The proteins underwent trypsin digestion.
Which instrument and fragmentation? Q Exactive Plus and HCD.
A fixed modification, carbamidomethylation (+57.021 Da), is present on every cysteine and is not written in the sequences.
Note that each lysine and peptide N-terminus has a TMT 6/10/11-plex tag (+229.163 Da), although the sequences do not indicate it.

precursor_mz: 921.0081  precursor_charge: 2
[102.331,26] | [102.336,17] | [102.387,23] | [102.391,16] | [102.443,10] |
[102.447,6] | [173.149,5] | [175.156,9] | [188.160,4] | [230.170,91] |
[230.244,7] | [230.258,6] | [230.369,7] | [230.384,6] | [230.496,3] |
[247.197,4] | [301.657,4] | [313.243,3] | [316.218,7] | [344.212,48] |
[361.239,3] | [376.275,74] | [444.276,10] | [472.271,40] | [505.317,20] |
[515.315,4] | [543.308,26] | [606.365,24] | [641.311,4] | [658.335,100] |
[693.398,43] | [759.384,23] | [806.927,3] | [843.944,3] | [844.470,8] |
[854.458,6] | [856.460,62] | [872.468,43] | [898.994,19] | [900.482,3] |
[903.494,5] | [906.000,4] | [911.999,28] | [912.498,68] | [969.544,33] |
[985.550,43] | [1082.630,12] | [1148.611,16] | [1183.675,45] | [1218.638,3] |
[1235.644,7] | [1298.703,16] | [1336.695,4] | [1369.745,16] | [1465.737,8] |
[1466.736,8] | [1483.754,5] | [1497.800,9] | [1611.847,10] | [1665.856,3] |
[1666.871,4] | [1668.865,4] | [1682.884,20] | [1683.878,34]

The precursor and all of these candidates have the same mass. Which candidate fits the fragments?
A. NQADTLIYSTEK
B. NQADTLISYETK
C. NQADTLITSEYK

NQADTLIYSTEK, candidate A. b and y ions matched to peaks: 22 for A, 18 for B and 16 for C.

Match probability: 99%
Peak annotations:
376.275,y1 +K
505.317,y2 +E
606.365,y3 +T
693.398,y4 +S
856.460,y5 +Y
969.544,y6 +I
1082.630,y7 +L
1183.675,y8 +T
1298.703,y9 +D
1369.745,y10 +A
1497.800,y11 +Q
344.212,b1 +N
472.271,b2 +Q
543.308,b3 +A
658.335,b4 +D
759.384,b5 +T
872.468,b6 +L
985.550,b7 +I
1148.611,b8 +Y
1235.644,b9 +S
1336.695,b10 +T
1465.737,b11 +E
641.311,b4-NH3
854.458,b6-H2O
316.218,a1
444.276,a2
515.315,a3
844.470,a6
911.999,precursor-H2O 2+
912.498,precursor-NH3 2+
230.170,cleaved tag
1466.736,b11 M+1